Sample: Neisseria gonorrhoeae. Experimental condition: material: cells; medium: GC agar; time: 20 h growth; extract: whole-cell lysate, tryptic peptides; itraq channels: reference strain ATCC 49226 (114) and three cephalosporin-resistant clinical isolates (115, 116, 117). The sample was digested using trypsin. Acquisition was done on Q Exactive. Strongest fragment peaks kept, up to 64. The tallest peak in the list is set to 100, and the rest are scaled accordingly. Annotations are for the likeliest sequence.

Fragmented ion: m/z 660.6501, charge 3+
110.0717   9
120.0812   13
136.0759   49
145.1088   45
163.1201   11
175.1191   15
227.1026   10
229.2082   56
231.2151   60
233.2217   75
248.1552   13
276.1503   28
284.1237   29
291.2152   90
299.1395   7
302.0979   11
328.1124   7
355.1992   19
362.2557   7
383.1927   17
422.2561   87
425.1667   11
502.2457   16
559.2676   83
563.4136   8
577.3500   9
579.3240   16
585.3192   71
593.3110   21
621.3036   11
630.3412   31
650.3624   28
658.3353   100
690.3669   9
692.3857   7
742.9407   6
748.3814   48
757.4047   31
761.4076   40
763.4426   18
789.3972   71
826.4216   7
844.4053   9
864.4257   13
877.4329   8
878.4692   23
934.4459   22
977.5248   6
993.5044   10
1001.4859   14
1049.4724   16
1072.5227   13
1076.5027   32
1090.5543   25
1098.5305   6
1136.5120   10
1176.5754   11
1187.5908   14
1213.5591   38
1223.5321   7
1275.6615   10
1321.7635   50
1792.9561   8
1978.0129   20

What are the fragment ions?
imm Y = 136.0759; whole tag = 145.1088; int. PE = 227.1026; a_1 = 248.1552; b_1 = 276.1503; int. PEG = 284.1237; y_1 = 291.2152; int. N[+0.9840]GE = 302.0979; int. PEGV = 383.1927; y_2 = 422.2561; b_3 = 502.2457; b_4 = 559.2676; y_3 = 585.3192; a_5 = 630.3412; b_5 = 658.3353; y_4 = 748.3814; b_6 = 757.4047; b_7-H2O = 826.4216; y_5 = 877.4329; y_6 = 934.4459; y_7 = 1049.4724; y_8 = 1136.5120; y_9 = 1223.5321

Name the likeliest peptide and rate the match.
[+144.1021]-MPEGVVSSN[+0.9840]GEYYMK[+144.1021] 99%

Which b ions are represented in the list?
b1, b3, b4, b5 and b6.